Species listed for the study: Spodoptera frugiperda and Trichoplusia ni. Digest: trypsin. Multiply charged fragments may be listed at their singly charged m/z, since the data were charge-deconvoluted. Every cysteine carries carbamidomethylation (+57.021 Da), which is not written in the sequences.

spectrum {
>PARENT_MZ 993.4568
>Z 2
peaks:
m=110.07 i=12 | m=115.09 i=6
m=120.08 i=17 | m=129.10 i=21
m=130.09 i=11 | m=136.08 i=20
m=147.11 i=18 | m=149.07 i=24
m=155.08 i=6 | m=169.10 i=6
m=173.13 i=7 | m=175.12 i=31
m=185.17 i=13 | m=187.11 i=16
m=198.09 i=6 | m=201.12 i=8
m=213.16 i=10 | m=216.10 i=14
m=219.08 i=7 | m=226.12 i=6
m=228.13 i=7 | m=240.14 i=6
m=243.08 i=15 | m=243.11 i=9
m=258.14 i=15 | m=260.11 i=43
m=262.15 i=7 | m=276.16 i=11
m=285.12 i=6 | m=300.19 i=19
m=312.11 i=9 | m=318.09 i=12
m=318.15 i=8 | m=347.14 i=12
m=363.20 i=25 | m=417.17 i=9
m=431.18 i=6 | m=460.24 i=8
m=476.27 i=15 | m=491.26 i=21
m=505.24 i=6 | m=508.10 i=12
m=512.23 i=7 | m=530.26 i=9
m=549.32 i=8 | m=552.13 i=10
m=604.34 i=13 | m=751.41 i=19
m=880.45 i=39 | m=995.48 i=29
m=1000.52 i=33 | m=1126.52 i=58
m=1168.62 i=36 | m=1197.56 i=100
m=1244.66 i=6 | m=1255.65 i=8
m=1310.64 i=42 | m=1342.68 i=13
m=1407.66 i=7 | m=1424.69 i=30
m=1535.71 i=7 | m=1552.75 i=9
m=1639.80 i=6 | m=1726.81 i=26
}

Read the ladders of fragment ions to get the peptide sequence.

The precursor ion at m/z 993.4568 carries charge 2+, so its neutral mass is 1984.899 Da.

y ladder from the C-terminus, baseline water + proton = 19.018:
y1 175.12: +156.10 = R
y3 363.20: +188.08 = a gap that fits G + M, or S + T (order open)
y4 491.26: +128.06 = Q
y5 604.34: +113.08 = L/I
y6 751.41: +147.07 = F
y7 880.45: +129.04 = E
y8 995.48: +115.03 = D
y9 1126.52: +131.04 = M
y10 1197.56: +71.04 = A
y11 1310.64: +113.08 = L/I
y12 1424.69: +114.05 = N
y13 1552.75: +128.06 = Q
y15 1726.81: +174.06 = perhaps S + S
Step from the final y ion to the whole peptide (MH+): 259.10 = a gap that fits C(+57.02) + V, or M + Q (order open)

b ladder, starting at 1.007 for a proton, read from the N-terminus:
b2 260.11: +259.10 = a gap that fits C(+57.02) + V, or M + Q (order open)
b3 347.14: +87.03 = S

Joining the ladders at b 347.14 and y 1552.75: 87.02 = S

Combined: [gap 259.10]SSQNLAMDEFLQ[gap 188.08]R. These steps give only the mass of each gap. Leu and Ile weigh the same, so both are written L.

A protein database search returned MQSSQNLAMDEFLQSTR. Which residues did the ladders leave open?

MQ accounts for the 259.10 gap (calc. 259.099).
ST accounts for the 188.08 gap (calc. 188.080).
The whole peptide comes to 1984.898 Da, against 1984.899 measured.

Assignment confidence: firm, 99%
Annotated peaks: imm. F 120.08, y1+ 175.12, internal QS-H2O 198.09, internal QS 216.10, internal NL 228.13, b2-NH3+ 243.08, internal QN 243.11, b2+ 260.11, b3+ 347.14, y3+ 363.20, internal SSQN 417.17, y4+ 491.26, y5+ 604.34, y6+ 751.41, y7+ 880.45, y8+ 995.48, y9+ 1126.52, y10+ 1197.56, y11+ 1310.64, y12-NH3+ 1407.66, y12+ 1424.69, y13-NH3+ 1535.71, y13+ 1552.75, y15+ 1726.81